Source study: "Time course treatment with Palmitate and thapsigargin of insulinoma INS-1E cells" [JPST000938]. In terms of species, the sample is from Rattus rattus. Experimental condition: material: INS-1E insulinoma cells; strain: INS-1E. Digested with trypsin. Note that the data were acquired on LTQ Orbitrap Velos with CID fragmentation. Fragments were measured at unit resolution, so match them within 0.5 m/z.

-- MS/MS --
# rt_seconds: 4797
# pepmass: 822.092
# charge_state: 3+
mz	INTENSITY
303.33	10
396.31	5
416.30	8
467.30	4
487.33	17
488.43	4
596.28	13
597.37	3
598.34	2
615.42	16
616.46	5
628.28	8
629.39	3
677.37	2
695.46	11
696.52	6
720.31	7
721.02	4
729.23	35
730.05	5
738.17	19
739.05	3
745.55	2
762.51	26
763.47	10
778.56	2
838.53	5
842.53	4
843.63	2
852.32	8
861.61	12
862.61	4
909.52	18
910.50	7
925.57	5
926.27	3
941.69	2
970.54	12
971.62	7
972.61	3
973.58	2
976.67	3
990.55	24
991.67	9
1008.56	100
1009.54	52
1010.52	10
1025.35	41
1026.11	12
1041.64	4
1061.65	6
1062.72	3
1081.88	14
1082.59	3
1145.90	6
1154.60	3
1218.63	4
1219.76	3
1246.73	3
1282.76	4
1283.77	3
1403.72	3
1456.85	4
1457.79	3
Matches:
1. (+42.01)-M(+15.99)EHATPLAVPLGQAEVFQALQR, probability 98%
Formula: C109H174N30O33S
Calculated mass: 2463.2580 Da
Matched intensity: 74%
Cleavages seen: 13 of 21
Precursor neutral mass: 2463.254 Da
Peak labels: 303.33 is y2 +QR; 416.30 is y3 +L; 487.33 is y4 +A; 615.42 is y5 +Q; 762.51 is y6 +F; 861.61 is y7 +V; 1061.65 is y9 +AE; 1246.73 is y11 +GQ; 1456.85 is y13 +PL; 729.23 is y13++; 778.56 is y14++ +V; 628.28 is b5; 838.53 is b7 +PL; 909.52 is b8 +A; 1008.56 is b9 +V; 1218.63 is b11 +PL; 1403.72 is b13 +GQ; 738.17 is b14++ +A; 852.32 is b16++ +EV; 925.57 is b17++ +F; 1025.35 is b19++ +QA; 1081.88 is b20++ +L; 745.55 is y6-NH3; 990.55 is y8 or b9-H2O; 488.43 is y4 isotope; 616.46 is y5 isotope; 763.47 is y6 isotope; 862.61 is y7 isotope; 910.50 is b8 isotope; 1009.54 is b9 isotope; 1062.72 is y9 isotope; 1219.76 is b11 isotope